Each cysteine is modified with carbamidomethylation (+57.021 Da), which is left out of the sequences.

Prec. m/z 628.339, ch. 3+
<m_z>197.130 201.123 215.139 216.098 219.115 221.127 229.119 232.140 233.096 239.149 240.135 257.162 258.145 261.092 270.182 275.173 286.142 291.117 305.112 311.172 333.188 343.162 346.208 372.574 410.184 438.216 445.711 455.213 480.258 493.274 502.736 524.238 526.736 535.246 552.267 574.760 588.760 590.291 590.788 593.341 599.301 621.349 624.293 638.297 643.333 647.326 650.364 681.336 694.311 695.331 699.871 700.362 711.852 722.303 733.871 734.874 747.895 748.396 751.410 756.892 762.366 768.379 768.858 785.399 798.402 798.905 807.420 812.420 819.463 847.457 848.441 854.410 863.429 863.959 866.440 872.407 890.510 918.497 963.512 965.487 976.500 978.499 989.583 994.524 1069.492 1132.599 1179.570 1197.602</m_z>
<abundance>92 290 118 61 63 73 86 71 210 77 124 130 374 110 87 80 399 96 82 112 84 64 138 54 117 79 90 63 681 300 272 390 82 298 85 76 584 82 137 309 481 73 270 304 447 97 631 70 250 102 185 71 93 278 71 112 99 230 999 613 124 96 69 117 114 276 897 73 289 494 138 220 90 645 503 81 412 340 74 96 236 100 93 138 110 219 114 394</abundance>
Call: none found

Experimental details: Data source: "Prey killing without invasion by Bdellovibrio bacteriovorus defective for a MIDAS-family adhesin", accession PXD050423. Urea denaturation, TCEP reduction, chloroacetamide alkylation, LysC and trypsin digestion, C18 stage-tip desalting; nanoLC (C18, 120 min gradient) on Q Exactive, DDA, HCD. Sample details: organism: Escherichia coli prey with Bdellovibrio bacteriovorus predator; strain: B. bacteriovorus HD100 Δbd0875 on E. coli S17-1; material: empty bdelloplasts enriched by Percoll gradient; genotype: predator deletion of bd0875 (MIDAS adhesin). For digestion, trypsin was used. Spectra were recorded on Q Exactive using HCD fragmentation.